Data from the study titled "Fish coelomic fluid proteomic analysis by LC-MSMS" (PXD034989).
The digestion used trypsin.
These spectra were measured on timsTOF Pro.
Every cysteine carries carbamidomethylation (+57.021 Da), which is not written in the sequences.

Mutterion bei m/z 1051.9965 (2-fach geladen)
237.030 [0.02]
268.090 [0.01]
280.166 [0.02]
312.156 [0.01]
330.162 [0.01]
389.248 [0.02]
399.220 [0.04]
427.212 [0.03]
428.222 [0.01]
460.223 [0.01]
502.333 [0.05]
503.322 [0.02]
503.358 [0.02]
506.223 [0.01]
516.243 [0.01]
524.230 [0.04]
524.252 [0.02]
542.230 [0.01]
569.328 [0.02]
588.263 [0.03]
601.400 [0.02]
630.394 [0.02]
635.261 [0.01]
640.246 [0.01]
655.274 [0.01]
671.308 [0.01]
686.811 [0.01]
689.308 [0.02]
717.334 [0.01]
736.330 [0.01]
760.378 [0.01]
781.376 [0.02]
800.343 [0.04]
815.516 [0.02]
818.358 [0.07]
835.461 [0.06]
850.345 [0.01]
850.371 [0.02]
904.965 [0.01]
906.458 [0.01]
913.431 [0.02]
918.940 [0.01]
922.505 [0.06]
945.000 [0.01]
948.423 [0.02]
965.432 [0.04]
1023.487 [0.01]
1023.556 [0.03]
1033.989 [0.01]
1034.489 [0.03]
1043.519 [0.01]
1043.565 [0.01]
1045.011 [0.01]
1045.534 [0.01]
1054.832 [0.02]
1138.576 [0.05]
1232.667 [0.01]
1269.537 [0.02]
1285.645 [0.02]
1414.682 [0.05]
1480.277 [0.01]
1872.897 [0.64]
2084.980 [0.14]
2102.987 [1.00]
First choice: ETPVDFEFDTSM[Oxidation]SVLTLR
Probability correct: 99%
Competing matches: n/a
PTMs: oxidation on M12 | Elemental formula: C92H143N21O33S | Calculated monoisotopic mass: 2101.9878 Da | Mass error: -4.4 ppm | Cleavages seen: 12 of 17 | Measured neutral mass: 2101.978 Da | Residues the ladder does not order: E1-T2, P3-V4, M12-S13, T16-R18
Fragment annotation: y3 = 389.25; y4 = 502.33; y5 = 601.40; y7 = 835.46; y8 = 922.51; y9 = 1023.56; y10 = 1138.58; y11 = 1285.65; y12 = 1414.68; y13^2 = 781.38; y16 = 1872.90; b4 = 427.21; b6 = 689.31; b7 = 818.36; b8 = 965.43; b5-H2O = 524.23; b6-H2O = 671.31; b7-H2O = 800.34; a4 = 399.22; prec = 2102.99; internal PVD = 312.16; internal PVDFE = 588.26